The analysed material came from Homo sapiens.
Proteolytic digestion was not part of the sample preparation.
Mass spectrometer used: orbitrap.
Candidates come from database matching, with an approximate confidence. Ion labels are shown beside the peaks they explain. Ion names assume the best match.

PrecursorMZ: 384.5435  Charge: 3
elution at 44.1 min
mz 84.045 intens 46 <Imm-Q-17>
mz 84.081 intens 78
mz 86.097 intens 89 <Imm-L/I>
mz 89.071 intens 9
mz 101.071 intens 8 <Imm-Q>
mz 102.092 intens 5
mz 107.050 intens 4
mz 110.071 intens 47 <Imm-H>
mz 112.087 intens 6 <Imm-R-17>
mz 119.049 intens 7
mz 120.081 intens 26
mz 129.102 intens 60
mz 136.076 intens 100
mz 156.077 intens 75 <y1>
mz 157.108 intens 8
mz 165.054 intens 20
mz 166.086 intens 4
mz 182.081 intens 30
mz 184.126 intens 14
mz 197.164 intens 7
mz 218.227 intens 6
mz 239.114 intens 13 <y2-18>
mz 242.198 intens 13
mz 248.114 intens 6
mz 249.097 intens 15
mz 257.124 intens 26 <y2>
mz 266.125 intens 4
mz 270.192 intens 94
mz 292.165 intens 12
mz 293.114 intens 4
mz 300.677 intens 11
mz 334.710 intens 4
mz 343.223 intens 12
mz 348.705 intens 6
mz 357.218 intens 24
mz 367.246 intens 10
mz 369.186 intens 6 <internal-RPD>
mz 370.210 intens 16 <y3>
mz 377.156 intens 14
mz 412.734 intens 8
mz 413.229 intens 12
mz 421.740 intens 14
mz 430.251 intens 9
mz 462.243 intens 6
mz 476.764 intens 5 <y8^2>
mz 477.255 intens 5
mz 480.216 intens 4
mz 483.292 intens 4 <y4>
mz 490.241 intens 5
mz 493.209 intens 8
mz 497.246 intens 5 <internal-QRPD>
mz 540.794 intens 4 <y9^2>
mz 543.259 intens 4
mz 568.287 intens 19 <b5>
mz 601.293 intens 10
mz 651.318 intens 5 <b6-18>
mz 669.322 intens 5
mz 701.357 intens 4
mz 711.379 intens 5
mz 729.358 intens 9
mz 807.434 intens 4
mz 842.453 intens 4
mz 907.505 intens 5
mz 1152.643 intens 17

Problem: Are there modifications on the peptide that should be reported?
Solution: None to report.

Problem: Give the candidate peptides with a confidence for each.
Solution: AQRPDTLLTH (prob. 99%)

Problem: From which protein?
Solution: Nucleolar pre-ribosomal-associated protein 1 (URB1, O60287), residues 2229 to 2238.

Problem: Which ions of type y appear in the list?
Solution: y1, y2, y3, y4, y8 and y9.

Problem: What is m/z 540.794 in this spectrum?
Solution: m/z 540.794: y9^2, the last 9 residues (QRPDTLLTH), charge 2+.